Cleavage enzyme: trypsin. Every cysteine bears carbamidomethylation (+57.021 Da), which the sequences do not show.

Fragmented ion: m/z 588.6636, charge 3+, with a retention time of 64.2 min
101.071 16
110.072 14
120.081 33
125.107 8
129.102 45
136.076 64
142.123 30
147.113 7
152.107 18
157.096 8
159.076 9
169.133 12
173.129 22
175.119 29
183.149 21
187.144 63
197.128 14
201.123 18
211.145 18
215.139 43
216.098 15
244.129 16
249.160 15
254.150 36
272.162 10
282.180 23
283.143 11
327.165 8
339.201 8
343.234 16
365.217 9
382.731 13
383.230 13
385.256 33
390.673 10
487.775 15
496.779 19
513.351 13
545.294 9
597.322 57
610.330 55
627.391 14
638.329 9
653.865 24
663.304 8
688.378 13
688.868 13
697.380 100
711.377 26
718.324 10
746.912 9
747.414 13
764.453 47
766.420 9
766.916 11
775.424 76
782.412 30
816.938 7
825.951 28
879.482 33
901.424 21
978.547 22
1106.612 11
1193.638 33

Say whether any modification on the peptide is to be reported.
Yes. To be listed: deamidation on N10.

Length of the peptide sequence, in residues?
16 amino acid residues.

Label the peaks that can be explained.
101.071 [Q immonium] | 110.072 [H immonium] | 129.102 [internal-GV-CO] | 157.096 [internal-GV] | 159.076 [internal-TG] | 173.129 [internal-SI-CO] | 175.119 [y1] | 183.149 [internal-PL-CO] | 187.144 [a2] | 197.128 [b2-H2O] | 201.123 [internal-SI] | 211.145 [internal-PL] | 215.139 [b2] | 216.098 [internal-SQ] | 244.129 [internal-GVS] | 254.150 [b3-H2O] | 272.162 [b3] | 382.731 [y6++] | 385.256 [y3] | 513.351 [y4] | 545.294 [y9-NH3++] | 597.322 [y10++] | 627.391 [y5] | 653.865 [y11++] | 688.378 [y12-H2O++] | 688.868 [y12-NH3++] | 697.380 [y12++] | 746.912 [y13++] | 747.414 [y13++ isotope] | 764.453 [y6] | 766.420 [y14-H2O++] | 766.916 [y14-NH3++] | 775.424 [y14++] | 816.938 [y15-H2O++] | 825.951 [y15++] | 879.482 [y7] | 978.547 [y8] | 1106.612 [y9] | 1193.638 [y10]

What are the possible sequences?
1) LTGVSISQVN[Deamidated]HNKPLR - high, 99%

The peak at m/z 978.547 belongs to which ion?
You are looking at y8 at m/z 978.547, which corresponds to the last 8 residues (VNHNKPLR), charge 1+.

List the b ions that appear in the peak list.
b2 and b3.

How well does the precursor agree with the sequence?
Referenced to the computed m/z of 588.6636, the error is 0.0 ppm.